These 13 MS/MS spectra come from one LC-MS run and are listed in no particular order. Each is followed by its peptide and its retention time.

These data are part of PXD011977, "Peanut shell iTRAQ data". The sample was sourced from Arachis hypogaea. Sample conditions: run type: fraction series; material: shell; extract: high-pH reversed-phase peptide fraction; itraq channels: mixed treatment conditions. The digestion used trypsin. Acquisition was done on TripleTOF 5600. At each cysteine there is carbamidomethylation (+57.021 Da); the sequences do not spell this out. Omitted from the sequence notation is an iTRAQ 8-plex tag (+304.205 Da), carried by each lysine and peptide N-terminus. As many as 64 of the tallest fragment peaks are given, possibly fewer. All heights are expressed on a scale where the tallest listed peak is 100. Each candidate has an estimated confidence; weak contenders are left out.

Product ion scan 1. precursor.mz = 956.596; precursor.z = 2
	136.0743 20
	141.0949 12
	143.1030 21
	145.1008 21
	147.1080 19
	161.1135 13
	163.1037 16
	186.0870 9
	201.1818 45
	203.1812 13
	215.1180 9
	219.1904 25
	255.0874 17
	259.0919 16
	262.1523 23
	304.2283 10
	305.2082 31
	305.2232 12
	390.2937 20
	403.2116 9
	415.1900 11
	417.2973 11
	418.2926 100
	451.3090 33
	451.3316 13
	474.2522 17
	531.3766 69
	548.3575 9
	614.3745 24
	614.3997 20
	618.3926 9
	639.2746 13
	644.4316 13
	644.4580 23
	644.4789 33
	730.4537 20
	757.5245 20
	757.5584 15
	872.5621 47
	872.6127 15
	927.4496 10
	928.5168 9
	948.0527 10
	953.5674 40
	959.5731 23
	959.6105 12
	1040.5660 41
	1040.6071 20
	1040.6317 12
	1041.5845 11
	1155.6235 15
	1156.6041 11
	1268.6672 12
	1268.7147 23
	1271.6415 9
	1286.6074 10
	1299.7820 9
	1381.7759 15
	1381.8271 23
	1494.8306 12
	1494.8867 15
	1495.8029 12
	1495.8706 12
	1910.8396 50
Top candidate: IILLDSPLEYK
Match probability: 99%
Labelled peaks: 614.3745 y2; 953.5674 y5; 1040.6071 y6; 1155.6235 y7; 1268.7147 y8; 1381.7759 y9; 1494.8867 y10; 418.2926 b1; 531.3766 b2; 644.4580 b3; 757.5584 b4; 872.5621 b5; 959.6105 b6; 948.0527 p-17^2+; 136.0743 immonium Y
RT: 43.6 min

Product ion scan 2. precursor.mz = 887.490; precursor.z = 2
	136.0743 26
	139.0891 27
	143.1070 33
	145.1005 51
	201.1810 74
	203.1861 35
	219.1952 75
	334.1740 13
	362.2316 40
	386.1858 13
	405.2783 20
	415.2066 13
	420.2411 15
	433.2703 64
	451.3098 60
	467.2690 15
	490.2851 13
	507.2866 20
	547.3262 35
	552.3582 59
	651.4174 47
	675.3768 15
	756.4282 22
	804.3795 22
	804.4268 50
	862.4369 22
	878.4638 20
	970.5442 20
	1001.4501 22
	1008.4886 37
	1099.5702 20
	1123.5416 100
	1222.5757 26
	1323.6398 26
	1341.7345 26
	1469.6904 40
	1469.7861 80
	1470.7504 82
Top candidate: GAGGAGEGFDVTK
Match probability: 99%
Labelled peaks: 451.3098 y1; 552.3582 y2; 651.4174 y3; 970.5442 y6; 1099.5702 y7; 362.2316 b1; 433.2703 b2; 490.2851 b3; 675.3768 b6; 804.4268 b7; 1008.4886 b9; 1123.5416 b10; 1222.5757 b11; 1323.6398 b12; 405.2783 a2; 878.4638 p-18^2+
RT: 12.3 min

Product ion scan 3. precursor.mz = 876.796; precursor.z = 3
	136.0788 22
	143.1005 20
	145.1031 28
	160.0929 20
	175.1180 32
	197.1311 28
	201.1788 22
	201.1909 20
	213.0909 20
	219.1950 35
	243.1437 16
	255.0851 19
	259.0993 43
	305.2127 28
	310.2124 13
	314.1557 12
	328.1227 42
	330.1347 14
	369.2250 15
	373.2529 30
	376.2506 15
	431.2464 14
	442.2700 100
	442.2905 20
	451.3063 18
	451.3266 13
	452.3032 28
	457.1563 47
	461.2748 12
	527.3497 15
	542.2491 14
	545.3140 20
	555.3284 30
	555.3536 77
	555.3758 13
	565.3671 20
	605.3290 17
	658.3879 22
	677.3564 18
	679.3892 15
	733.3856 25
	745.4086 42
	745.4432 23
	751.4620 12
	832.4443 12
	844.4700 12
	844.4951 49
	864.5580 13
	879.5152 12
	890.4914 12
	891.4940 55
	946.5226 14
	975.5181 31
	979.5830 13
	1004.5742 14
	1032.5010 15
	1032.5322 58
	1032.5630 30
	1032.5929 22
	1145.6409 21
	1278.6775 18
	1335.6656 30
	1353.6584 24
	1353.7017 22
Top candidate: HIPVINDDSGMIGMVSIGDVVR
Match probability: 99%
Labelled peaks: 175.1180 y1; 373.2529 y3; 545.3140 y5; 658.3879 y6; 745.4086 y7; 844.4951 y8; 975.5181 y9; 1032.5630 y10; 1145.6409 y11; 442.2700 b1; 555.3536 b2; 751.4620 b4; 864.5580 b5; 1278.6775 b9-17; 1335.6656 b10-17; 733.3856 b11-18^2+; 310.2124 internal-IPV; 305.2127 cleaved tag
RT: 46.0 min

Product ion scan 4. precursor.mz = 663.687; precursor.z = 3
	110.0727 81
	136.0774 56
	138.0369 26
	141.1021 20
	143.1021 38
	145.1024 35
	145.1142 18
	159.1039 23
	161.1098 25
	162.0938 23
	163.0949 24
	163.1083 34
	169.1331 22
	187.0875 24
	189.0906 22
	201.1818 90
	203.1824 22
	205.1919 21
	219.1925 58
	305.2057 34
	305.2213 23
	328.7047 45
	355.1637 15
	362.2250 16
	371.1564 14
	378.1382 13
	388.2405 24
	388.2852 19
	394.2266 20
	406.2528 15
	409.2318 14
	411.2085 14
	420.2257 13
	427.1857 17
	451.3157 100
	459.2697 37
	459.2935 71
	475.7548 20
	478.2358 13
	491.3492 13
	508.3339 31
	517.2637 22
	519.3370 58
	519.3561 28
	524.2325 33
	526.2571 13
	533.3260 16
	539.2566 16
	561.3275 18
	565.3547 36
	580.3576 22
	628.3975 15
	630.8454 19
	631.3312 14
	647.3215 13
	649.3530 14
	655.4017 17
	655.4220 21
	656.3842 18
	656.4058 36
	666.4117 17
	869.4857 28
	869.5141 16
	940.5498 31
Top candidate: TLHMYTLNMEK
Match probability: 99%
Labelled peaks: 451.3157 y1; 580.3576 y2; 406.2528 b1; 519.3370 b2; 656.4058 b3; 328.7047 b3^2+; 394.2266 b4^2+; 475.7548 b5^2+; 517.2637 b6-18^2+; 630.8454 b8-18^2+; 631.3312 b8-17^2+; 491.3492 a2; 628.3975 a3; 110.0727 immonium H; 136.0774 immonium Y
RT: 21.4 min

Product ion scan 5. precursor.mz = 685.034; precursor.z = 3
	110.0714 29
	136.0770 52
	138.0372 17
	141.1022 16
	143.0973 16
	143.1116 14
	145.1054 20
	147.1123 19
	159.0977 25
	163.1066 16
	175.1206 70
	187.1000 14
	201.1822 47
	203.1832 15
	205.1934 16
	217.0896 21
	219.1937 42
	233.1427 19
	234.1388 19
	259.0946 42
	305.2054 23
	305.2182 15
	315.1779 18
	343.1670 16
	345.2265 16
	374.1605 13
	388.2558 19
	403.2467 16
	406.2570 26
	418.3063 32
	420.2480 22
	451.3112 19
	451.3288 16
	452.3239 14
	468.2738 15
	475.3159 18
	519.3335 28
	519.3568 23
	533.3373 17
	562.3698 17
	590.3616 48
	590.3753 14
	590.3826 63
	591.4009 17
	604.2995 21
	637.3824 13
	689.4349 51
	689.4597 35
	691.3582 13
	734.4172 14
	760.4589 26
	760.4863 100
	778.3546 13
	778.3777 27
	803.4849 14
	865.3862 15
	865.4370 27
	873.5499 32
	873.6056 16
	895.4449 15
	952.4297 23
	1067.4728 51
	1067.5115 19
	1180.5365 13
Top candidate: TLAVALIDSSSSNVTDR
Match probability: 99%
Labelled peaks: 175.1206 y1; 604.2995 y5; 778.3777 y7; 865.3862 y8; 952.4297 y9; 1067.4728 y10; 1180.5365 y11; 406.2570 b1; 590.3826 b3; 689.4597 b4; 760.4863 b5; 374.1605 y3-17
RT: 34.2 min

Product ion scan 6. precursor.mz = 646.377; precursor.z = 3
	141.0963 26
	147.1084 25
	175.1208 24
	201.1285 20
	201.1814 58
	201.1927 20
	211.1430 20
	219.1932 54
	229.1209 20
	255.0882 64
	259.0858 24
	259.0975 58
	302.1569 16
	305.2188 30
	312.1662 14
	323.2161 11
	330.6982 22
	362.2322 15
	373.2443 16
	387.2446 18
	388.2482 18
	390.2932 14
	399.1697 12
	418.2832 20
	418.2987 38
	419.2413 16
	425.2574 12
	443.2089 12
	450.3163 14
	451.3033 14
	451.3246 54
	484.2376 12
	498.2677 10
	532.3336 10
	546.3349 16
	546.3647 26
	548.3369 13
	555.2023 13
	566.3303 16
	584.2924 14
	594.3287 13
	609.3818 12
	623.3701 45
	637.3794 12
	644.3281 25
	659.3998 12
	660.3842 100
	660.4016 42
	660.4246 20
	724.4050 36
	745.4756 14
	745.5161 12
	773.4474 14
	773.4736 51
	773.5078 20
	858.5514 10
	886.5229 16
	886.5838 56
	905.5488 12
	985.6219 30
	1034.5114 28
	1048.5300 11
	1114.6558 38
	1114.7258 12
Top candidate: LQNLLVEVTGDK
Match probability: 99%
Labelled peaks: 451.3246 y1; 623.3701 y3; 724.4050 y4; 418.2987 b1; 546.3647 b2; 660.4016 b3; 773.4736 b4; 886.5838 b5; 985.6219 b6; 1114.6558 b7; 548.3369 y2-18
RT: 49.9 min

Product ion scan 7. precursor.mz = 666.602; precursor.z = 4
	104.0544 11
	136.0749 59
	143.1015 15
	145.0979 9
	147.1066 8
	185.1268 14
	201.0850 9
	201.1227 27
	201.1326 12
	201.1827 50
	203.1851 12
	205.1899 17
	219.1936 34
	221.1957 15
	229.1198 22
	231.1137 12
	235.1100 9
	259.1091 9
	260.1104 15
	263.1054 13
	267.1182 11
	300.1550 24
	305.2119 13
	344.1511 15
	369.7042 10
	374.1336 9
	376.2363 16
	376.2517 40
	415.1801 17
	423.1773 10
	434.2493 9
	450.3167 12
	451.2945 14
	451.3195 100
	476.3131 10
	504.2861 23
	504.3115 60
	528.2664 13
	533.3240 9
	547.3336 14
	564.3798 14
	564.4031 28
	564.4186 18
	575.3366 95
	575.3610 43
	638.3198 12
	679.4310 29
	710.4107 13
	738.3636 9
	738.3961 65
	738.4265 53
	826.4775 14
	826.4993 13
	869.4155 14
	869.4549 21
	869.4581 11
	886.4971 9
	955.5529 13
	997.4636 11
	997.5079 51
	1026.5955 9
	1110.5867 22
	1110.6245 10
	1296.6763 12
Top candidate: AQAYMQLADLDLAEFDIK
Match probability: 99%
Labelled peaks: 451.3195 y1; 564.4031 y2; 679.4310 y3; 826.4993 y4; 955.5529 y5; 1026.5955 y6; 376.2517 b1; 504.3115 b2; 575.3366 b3; 738.3961 b4; 869.4549 b5; 997.5079 b6; 1110.5867 b7; 1296.6763 b9; 476.3131 a2; 710.4107 a4; 201.1227 internal-DL-28; 229.1198 internal-DL; 235.1100 internal-AY; 263.1054 internal-FD; 300.1550 internal-LAD; 415.1801 internal-ADLD; 104.0544 immonium M; 136.0749 immonium Y; 305.2119 cleaved tag
RT: 56.1 min

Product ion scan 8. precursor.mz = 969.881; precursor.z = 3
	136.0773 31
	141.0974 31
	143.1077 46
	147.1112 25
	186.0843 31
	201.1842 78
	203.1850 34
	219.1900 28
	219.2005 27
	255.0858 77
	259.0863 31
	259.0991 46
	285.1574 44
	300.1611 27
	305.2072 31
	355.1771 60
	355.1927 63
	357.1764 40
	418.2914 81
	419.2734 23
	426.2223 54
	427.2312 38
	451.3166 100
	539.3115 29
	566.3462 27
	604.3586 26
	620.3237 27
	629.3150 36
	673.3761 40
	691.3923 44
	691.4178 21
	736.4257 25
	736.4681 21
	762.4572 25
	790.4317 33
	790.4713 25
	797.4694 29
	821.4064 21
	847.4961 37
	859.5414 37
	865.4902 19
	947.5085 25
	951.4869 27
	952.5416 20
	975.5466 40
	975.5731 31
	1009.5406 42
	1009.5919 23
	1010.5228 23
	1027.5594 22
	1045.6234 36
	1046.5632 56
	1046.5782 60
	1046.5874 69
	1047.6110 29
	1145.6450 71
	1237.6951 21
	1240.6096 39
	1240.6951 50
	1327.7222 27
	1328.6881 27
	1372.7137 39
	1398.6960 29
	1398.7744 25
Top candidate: LEGSVGQAVIDQLGNLGSEGIDK
Match probability: 99%
Labelled peaks: 451.3166 y1; 566.3462 y2; 865.4902 y5; 952.5416 y6; 1009.5406 y7; 418.2914 b1; 604.3586 b3; 691.3923 b4; 790.4713 b5; 847.4961 b6; 975.5466 b7; 1046.5782 b8; 1145.6450 b9; 673.3761 b4-18; 285.1574 internal-VGQ; 357.1764 internal-IDQ
RT: 54.0 min

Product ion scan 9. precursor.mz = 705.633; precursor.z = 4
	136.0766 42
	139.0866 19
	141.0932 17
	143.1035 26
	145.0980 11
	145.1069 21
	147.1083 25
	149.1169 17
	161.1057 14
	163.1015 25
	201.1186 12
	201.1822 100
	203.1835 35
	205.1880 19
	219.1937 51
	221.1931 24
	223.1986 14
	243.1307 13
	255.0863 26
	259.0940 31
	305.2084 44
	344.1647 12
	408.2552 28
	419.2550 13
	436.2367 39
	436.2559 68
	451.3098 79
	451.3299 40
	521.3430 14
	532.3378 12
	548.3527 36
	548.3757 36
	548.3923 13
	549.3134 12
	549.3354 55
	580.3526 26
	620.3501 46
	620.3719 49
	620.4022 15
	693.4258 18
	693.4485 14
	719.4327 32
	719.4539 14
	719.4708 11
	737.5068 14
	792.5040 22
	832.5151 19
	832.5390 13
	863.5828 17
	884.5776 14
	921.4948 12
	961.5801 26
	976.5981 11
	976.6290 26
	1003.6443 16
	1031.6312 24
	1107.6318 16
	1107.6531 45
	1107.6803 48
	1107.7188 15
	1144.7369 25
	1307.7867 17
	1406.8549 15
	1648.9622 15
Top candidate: KFFIYVQNYEESDPK
Match probability: 99%
Labelled peaks: 451.3098 y1; 548.3757 y2; 737.5068 b1; 884.5776 b2; 1031.6312 b3; 1144.7369 b4; 1307.7867 b5; 1406.8549 b6; 1648.9622 b8; 1003.6443 a3; 136.0766 immonium Y; 305.2084 cleaved tag
RT: 33.4 min

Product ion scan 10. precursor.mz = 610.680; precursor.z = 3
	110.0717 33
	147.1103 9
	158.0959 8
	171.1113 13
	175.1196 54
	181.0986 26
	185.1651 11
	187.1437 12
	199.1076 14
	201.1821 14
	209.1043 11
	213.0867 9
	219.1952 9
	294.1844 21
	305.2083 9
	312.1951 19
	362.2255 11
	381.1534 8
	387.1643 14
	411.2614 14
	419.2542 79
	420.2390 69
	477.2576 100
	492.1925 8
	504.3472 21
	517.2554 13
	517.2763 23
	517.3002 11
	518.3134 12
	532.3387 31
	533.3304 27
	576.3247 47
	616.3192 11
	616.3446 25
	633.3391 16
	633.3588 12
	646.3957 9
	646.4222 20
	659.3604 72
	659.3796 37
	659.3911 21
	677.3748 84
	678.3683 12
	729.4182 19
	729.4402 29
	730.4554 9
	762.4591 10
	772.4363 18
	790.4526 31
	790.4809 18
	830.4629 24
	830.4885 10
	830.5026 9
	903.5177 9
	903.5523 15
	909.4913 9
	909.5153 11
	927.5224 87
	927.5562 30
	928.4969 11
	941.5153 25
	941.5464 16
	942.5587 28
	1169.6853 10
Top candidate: GDVTILPTLVINDR
Match probability: 99%
Labelled peaks: 175.1196 y1; 517.2763 y4; 616.3446 y5; 729.4182 y6; 830.4629 y7; 927.5224 y8; 477.2576 b2; 576.3247 b3; 677.3748 b4; 790.4526 b5; 903.5523 b6; 387.1643 y3-17; 909.5153 y8-18; 659.3604 b4-18; 772.4363 b5-18; 762.4591 a5; 171.1113 internal-PT-28; 199.1076 internal-PT; 411.2614 internal-PTLV
RT: 38.7 min

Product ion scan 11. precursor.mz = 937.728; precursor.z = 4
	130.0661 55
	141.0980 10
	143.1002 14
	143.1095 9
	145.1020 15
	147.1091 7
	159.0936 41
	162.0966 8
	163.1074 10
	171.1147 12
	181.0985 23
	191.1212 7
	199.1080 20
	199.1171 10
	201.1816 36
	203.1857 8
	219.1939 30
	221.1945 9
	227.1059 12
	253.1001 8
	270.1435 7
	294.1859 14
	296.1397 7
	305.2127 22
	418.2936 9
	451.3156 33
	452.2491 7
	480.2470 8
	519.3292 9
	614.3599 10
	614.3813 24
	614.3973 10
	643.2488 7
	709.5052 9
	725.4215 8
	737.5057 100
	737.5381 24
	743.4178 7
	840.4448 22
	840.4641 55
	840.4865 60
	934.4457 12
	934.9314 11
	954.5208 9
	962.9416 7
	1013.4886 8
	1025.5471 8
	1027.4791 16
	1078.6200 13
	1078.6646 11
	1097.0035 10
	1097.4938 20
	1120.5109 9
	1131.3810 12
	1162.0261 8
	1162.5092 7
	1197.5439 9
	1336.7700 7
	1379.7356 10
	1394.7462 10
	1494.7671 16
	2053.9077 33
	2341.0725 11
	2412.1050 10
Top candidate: KPEDWDDEEDGEWTAPTIANPEYK
Match probability: 99%
Labelled peaks: 451.3156 y1; 614.3813 y2; 743.4178 y3; 840.4865 y4; 954.5208 y5; 1025.5471 y6; 737.5057 b1; 1078.6200 b4; 1379.7356 b6; 1494.7671 b7; 934.4457 b10^2+; 962.9416 b11^2+; 2053.9077 b12; 1027.4791 b12^2+; 1120.5109 b13^2+; 2341.0725 b14; 2412.1050 b15; 725.4215 y3-18; 1162.0261 b14-18^2+; 1162.5092 b14-17^2+; 1197.5439 b15-18^2+; 709.5052 a1; 199.1080 internal-PT; 270.1435 internal-TAP; 159.0936 immonium W; 305.2127 cleaved tag
RT: 27.9 min

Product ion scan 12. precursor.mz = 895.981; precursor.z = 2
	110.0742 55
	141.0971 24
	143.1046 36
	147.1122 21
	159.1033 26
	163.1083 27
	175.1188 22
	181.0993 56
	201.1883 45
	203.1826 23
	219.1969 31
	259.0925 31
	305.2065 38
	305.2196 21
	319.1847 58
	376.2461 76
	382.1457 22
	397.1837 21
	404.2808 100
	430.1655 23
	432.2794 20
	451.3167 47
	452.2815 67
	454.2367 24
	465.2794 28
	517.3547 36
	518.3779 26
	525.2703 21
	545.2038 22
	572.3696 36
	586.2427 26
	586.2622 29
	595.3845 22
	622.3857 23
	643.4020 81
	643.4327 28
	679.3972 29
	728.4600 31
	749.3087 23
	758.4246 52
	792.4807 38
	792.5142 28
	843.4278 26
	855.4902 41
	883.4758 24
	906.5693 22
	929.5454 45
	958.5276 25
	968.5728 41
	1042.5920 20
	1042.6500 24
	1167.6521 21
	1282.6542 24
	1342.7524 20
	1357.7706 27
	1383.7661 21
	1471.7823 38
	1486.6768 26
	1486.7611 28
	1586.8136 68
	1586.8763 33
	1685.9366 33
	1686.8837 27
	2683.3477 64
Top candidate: FGLGLHLYHEDVS
Match probability: 99%
Labelled peaks: 586.2427 y5; 749.3087 y6; 1282.6542 y11; 452.2815 b1; 622.3857 b3; 679.3972 b4; 792.4807 b5; 929.5454 b6; 465.2794 b6^2+; 1042.6500 b7; 1342.7524 b9; 1471.7823 b10; 1586.8136 b11; 110.0742 immonium H
RT: 30.0 min

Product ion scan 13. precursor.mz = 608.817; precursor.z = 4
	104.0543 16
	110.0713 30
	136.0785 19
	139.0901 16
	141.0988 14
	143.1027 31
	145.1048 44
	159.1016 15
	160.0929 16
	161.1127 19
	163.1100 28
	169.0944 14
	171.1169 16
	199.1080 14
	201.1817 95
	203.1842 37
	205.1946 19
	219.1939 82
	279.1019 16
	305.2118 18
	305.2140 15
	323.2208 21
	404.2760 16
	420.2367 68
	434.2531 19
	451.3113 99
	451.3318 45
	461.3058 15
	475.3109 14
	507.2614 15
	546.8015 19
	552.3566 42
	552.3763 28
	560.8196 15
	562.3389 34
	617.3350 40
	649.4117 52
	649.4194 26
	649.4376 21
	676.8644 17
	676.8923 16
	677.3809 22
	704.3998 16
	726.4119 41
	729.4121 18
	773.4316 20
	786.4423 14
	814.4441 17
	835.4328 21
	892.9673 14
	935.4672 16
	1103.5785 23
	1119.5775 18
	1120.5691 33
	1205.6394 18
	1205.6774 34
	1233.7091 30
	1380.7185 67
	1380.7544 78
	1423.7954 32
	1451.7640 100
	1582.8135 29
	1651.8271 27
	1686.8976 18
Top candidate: DSTSTRPAIFAMSNPTK
Match probability: 99%
Labelled peaks: 451.3113 y1; 552.3566 y2; 649.4194 y3; 420.2367 b1; 507.2614 b2; 1120.5691 b8; 617.3350 b9^2+; 1380.7544 b10; 1451.7640 b11; 1582.8135 b12; 835.4328 b13^2+; 935.4672 b6-17; 1103.5785 b8-17; 1651.8271 b13-18; 104.0543 immonium M; 305.2118 cleaved tag
RT: 18.1 min